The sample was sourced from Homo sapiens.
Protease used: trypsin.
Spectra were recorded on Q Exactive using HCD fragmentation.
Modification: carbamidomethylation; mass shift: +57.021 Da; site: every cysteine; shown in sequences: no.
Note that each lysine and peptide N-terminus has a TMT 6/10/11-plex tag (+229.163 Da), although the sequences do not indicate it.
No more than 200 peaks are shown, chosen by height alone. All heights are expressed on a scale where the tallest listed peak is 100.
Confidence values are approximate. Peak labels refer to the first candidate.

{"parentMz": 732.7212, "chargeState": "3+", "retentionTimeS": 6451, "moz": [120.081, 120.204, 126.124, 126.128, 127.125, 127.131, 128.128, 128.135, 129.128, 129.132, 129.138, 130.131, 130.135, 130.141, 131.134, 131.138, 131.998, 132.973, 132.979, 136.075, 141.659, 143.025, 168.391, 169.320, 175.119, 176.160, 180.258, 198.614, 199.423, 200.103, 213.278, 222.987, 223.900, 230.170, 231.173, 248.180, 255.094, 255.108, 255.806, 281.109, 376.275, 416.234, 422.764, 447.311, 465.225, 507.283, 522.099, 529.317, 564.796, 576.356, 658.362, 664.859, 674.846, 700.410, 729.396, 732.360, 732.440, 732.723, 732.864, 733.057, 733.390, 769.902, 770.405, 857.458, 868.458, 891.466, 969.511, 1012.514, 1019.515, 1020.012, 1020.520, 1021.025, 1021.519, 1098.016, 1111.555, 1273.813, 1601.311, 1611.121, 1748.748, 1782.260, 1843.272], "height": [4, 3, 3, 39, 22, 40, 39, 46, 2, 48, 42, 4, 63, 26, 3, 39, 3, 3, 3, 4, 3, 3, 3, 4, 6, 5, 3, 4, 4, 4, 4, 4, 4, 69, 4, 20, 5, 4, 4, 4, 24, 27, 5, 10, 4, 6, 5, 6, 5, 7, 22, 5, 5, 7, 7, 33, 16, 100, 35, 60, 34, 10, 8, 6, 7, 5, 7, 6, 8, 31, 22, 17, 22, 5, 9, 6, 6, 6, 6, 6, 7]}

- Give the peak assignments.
  376.275 y1
447.311 y2
576.356 y3
868.458 y5
969.511 y6
769.902 y11^2+
416.234 b2
529.317 b3
658.362 b4
729.396 b5
857.458 b6
507.283 b7^2+
564.796 b8^2+
664.859 b10^2+
1111.555 b8-17
732.723 precursor^3+
136.075 imm. Y
230.170 tag ion
126.124 reporter ion
126.128 reporter ion
127.125 reporter ion
127.131 reporter ion
128.128 reporter ion
128.135 reporter ion
129.128 reporter ion
129.132 reporter ion
129.138 reporter ion
130.131 reporter ion
130.135 reporter ion
130.141 reporter ion
131.134 reporter ion
131.138 reporter ion
231.173 tag ion 13C
733.057 precursor^3+ 13C
733.390 precursor^3+ 13C2
770.405 y11^2+ 13C

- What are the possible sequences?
  ADLEAQRDVTYEEAK
Confidence: almost certain